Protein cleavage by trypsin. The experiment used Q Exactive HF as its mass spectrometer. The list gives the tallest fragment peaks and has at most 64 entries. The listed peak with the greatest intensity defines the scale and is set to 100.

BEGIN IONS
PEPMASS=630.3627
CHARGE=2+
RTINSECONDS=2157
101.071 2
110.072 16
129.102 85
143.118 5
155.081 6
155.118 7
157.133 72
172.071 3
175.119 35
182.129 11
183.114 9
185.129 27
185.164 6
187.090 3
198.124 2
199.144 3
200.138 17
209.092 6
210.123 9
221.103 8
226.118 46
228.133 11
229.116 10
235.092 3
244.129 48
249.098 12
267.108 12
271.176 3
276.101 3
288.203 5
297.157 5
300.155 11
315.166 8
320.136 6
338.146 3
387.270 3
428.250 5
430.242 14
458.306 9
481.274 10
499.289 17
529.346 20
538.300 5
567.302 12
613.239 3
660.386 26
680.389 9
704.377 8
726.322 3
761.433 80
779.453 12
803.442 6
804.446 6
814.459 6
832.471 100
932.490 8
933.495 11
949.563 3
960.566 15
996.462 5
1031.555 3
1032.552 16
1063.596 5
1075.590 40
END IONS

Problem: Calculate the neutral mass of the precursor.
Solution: 1258.711 Da. Working: subtract the proton mass 1.00728 from the m/z, then multiply by 2.

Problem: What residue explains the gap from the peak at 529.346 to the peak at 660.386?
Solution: Spacing 131.040 -> methionine (M), residue mass 131.040.

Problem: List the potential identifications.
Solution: AIDKATMAAVIR, probability 0.99

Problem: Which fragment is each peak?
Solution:
157.13 a2
175.12 y1
185.13 b2
200.14 internal KA
229.12 internal ID
244.13 internal DK
271.18 y2-NH3
288.20 y2
300.16 b3
315.17 internal DKA
387.27 y3
428.25 b4
458.31 y4
481.27 b5-H2O
499.29 b5
529.35 y5
538.30 y10²⁺
660.39 y6
761.43 y7
814.46 y8-H2O
832.47 y8
960.57 y9
1075.59 y10
Probable co-eluting peptide: EHAM[Oxidation]GAIVNGIVLHGPTR (3+, m/z 630.00): b2 267.11, b3 338.15, y4 430.24, y5 567.30, b6 613.24, b7 726.32, y7 779.45, y9 949.56, b10 996.46, y10 1063.60